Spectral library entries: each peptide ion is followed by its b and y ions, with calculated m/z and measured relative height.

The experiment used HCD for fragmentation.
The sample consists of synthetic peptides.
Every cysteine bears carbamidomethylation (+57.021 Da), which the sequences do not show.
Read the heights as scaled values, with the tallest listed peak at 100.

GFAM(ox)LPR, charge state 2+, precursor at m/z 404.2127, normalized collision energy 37
- 175.119 66.16 (y1)
- 205.097 73.44 (b2)
- 266.649 3.69 (y4 2+)
- 272.172 100.00 (y2)
- 276.134 22.16 (b3)
- 385.256 91.99 (y3)
- 423.170 0.68 (b4)
- 532.291 35.01 (y4)
- 603.328 47.92 (y5)

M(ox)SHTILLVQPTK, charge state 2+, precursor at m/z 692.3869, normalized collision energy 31
- 147.113 24.49 (y1)
- 235.075 6.16 (b2)
- 248.160 13.82 (y2)
- 345.213 100.00 (y3)
- 372.134 8.81 (b3)
- 406.720 3.71 (b7 2+)
- 456.255 24.93 (b8 2+)
- 473.181 13.75 (b4)
- 473.272 9.32 (y4)
- 572.340 10.13 (y5)
- 575.353 19.12 (y10 2+)
- 586.265 11.24 (b5)
- 618.869 1.78 (y11 2+)
- 685.424 11.18 (y6)
- 699.349 31.05 (b6)
- 798.508 18.08 (y7)
- 812.433 26.88 (b7)
- 911.502 14.97 (b8)
- 1012.640 24.82 (y9)
- 1039.560 11.94 (b9)

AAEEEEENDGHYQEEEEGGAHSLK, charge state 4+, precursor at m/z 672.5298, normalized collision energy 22
- 143.081 62.40 (b2)
- 147.113 2.32 (y1)
- 260.197 0.83 (y2)
- 272.124 25.17 (b3)
- 306.677 1.09 (y6 2+)
- 335.188 4.93 (y7 2+)
- 347.229 1.64 (y3)
- 399.709 3.95 (y8 2+)
- 401.167 15.76 (b4)
- 464.230 3.13 (y9 2+)
- 484.288 1.68 (y4)
- 528.751 3.53 (y10 2+)
- 530.209 7.34 (b5)
- 555.325 1.02 (y5)
- 557.585 8.13 (y15 3+)
- 593.273 1.14 (y11 2+)
- 595.927 3.44 (y16 3+)
- 612.346 3.39 (y6)
- 633.942 18.46 (y17 3+)
- 657.302 3.35 (y12 2+)
- 659.252 3.95 (b6)
- 669.368 8.33 (y7)
- 676.956 32.45 (y18 3+)
- 719.970 41.97 (y19 3+)
- 738.834 2.26 (y13 2+)
- 762.984 55.08 (y20 3+)
- 788.294 1.89 (b7)
- 798.410 5.31 (y8)
- 805.998 76.61 (y21 3+)
- 816.308 1.79 (b14 2+)
- 835.874 3.37 (y15 2+)
- 849.013 100.00 (y22 3+)
- 872.692 12.85 (y23 3+)
- 880.830 2.29 (b15 2+)
- 893.387 1.56 (y16 2+)
- 927.453 2.58 (y9)
- 945.351 1.95 (b16 2+)
- 950.409 2.46 (y17 2+)
- 1014.930 2.19 (y18 2+)
- 1056.496 1.08 (y10)
- 1079.451 1.95 (y19 2+)
- 1143.973 2.48 (y20 2+)

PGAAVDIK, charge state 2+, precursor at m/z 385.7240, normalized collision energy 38
- 147.113 100.00 (y1)
- 155.081 57.62 (b2)
- 226.119 67.77 (b3)
- 260.197 61.62 (y2)
- 297.156 47.83 (b4)
- 375.224 17.70 (y3)
- 396.224 6.06 (b5)
- 474.292 11.43 (y4)
- 511.251 12.21 (b6)
- 673.388 10.01 (y7)

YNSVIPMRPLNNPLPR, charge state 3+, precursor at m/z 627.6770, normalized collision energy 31
- 175.119 3.37 (y1)
- 272.172 2.50 (y2)
- 278.114 24.15 (b2)
- 365.146 13.01 (b3)
- 464.214 3.16 (b4)
- 652.866 100.00 (y11 2+)
- 709.408 40.99 (y12 2+)
- 758.943 19.76 (y13 2+)
- 802.459 49.02 (y14 2+)
- 859.480 9.17 (y15 2+)
- 920.531 5.17 (y8)

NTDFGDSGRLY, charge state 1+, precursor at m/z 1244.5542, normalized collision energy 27
- 331.125 2.19 (b3)
- 508.288 1.66 (y4)
- 595.320 83.59 (y5)
- 737.274 1.87 (b7)
- 767.368 2.16 (y7)
- 914.437 100.00 (y8)
- 950.396 12.52 (b9)
- 1029.464 7.12 (y9)
- 1063.480 8.55 (b10)

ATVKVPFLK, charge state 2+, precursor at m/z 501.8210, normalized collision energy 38
- 147.113 37.48 (y1)
- 173.092 17.81 (b2)
- 260.197 30.59 (y2)
- 272.160 1.69 (b3)
- 298.692 2.65 (b6 2+)
- 366.244 4.62 (y6 2+)
- 400.255 7.39 (b4)
- 407.265 10.68 (y3)
- 415.779 2.69 (y7 2+)
- 466.302 3.92 (y8 2+)
- 499.324 36.55 (b5)
- 504.318 100.00 (y4)
- 596.377 6.02 (b6)
- 603.386 31.47 (y5)
- 731.481 25.88 (y6)
- 743.445 9.17 (b7)
- 830.550 8.70 (y7)
- 856.529 1.29 (b8)
- 931.598 1.28 (y8)

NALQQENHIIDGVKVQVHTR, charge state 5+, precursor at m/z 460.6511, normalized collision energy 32
- 175.119 17.52 (y1)
- 186.087 17.87 (b2)
- 207.116 100.00 (y3 2+)
- 276.167 16.81 (y2)
- 299.171 7.59 (b3)
- 341.873 19.35 (y9 3+)
- 370.214 7.97 (y6 2+)
- 413.226 30.27 (y3)
- 434.262 37.65 (y7 2+)
- 483.796 2.56 (y8 2+)
- 501.291 8.85 (y13 3+)
- 512.294 62.16 (y4)
- 512.307 62.16 (y9 2+)
- 539.306 10.77 (y14 3+)
- 569.820 39.28 (y10 2+)
- 582.320 13.53 (y15 3+)
- 625.006 3.26 (y16 3+)
- 626.362 57.03 (y11 2+)
- 640.353 52.88 (y5)
- 682.904 16.39 (y12 2+)
- 739.421 47.14 (y6)
- 751.434 4.28 (y13 2+)
- 808.455 3.45 (y14 2+)
- 867.516 22.18 (y7)
- 1138.633 3.53 (y10)

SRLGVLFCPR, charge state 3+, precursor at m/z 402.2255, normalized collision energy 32
- 136.589 2.16 (y2 2+)
- 175.119 27.56 (y1)
- 216.605 2.20 (y3 2+)
- 244.140 6.40 (b2)
- 257.161 0.67 (b5 2+)
- 272.172 42.14 (y2)
- 290.139 4.79 (y4 2+)
- 357.224 3.29 (b3)
- 414.246 37.06 (b4)
- 432.202 53.47 (y3)
- 513.314 84.42 (b5)
- 579.271 100.00 (y4)
- 626.398 28.00 (b6)
- 692.355 15.67 (y5)
- 773.467 4.50 (b7)

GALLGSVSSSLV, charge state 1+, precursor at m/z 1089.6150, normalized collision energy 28
- 231.170 7.27 (y2)
- 242.150 78.52 (b3)
- 355.234 42.41 (b4)
- 405.234 8.93 (y4)
- 412.255 46.31 (b5)
- 492.266 29.13 (y5)
- 499.287 67.87 (b6)
- 591.335 34.52 (y6)
- 598.356 100.00 (b7)
- 678.367 18.47 (y7)
- 685.388 51.81 (b8)
- 735.388 58.98 (y8)
- 772.420 23.73 (b9)
- 848.472 40.06 (y9)
- 859.452 55.18 (b10)
- 961.556 22.94 (y10)
- 972.536 38.57 (b11)

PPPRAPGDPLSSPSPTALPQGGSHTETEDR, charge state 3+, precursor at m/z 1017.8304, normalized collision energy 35
- 175.119 12.84 (y1)
- 195.113 2.63 (b2)
- 290.146 9.95 (y2)
- 394.706 8.68 (b8 2+)
- 419.188 2.31 (y3)
- 443.233 1.13 (b9 2+)
- 444.196 1.90 (y7 2+)
- 448.267 4.77 (b4)
- 487.712 0.97 (y8 2+)
- 499.775 3.06 (b10 2+)
- 516.223 0.89 (y9 2+)
- 519.304 4.52 (b5)
- 520.236 7.85 (y4)
- 543.291 3.12 (b11 2+)
- 544.734 4.36 (y10 2+)
- 586.807 3.99 (b12 2+)
- 608.763 3.10 (y11 2+)
- 616.357 0.68 (b6)
- 635.333 1.10 (b13 2+)
- 649.279 6.49 (y5)
- 657.289 44.85 (y12 2+)
- 678.849 5.87 (b14 2+)
- 713.831 5.85 (y13 2+)
- 727.375 0.98 (b15 2+)
- 750.326 9.79 (y6)
- 777.899 6.59 (b16 2+)
- 788.405 86.77 (b8)
- 813.418 8.12 (b17 2+)
- 848.400 4.97 (y16 2+)
- 869.960 5.01 (b18 2+)
- 885.458 1.78 (b9)
- 887.385 6.80 (y7)
- 940.443 2.85 (y18 2+)
- 974.417 3.85 (y8)
- 983.959 1.24 (y19 2+)
- 998.542 6.40 (b10)
- 1031.439 4.68 (y9)
- 1039.537 1.07 (b22 2+)
- 1085.574 2.71 (b11)
- 1088.460 17.33 (y10)
- 1132.543 2.51 (y22 2+)
- 1172.606 7.70 (b12)
- 1216.519 6.14 (y11)
- 1313.572 100.00 (y12)
- 1356.691 5.08 (b14)
- 1426.656 8.07 (y13)
- 1429.189 1.18 (y28 2+)
- 1497.693 3.70 (y14)
- 1598.740 2.26 (y15)
- 1625.828 1.64 (b17)
- 1695.793 4.33 (y16)
- 1738.912 3.30 (b18)
- 1782.825 1.40 (y17)
- 1879.878 1.69 (y18)

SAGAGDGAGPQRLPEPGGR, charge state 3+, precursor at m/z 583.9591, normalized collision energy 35
- 159.076 35.45 (b2)
- 175.119 10.82 (y1)
- 193.611 0.91 (y4 2+)
- 216.098 47.00 (b3)
- 232.140 0.90 (y2)
- 287.135 7.58 (b4)
- 289.162 0.86 (y3)
- 306.659 1.42 (y6 2+)
- 344.156 1.73 (b5)
- 386.215 46.24 (y4)
- 441.251 2.72 (y8 2+)
- 459.183 1.20 (b6)
- 505.281 1.85 (y9 2+)
- 513.242 1.23 (b12 2+)
- 515.257 3.06 (y5)
- 553.807 13.44 (y10 2+)
- 582.318 38.21 (y11 2+)
- 612.310 18.47 (y6)
- 617.836 12.48 (y12 2+)
- 646.347 91.70 (y13 2+)
- 703.860 19.42 (y14 2+)
- 725.394 5.33 (y7)
- 731.358 1.63 (b16 2+)
- 732.371 82.57 (y15 2+)
- 767.890 23.69 (y16 2+)
- 788.379 2.88 (b18 2+)
- 796.400 100.00 (y17 2+)
- 831.919 3.45 (y18 2+)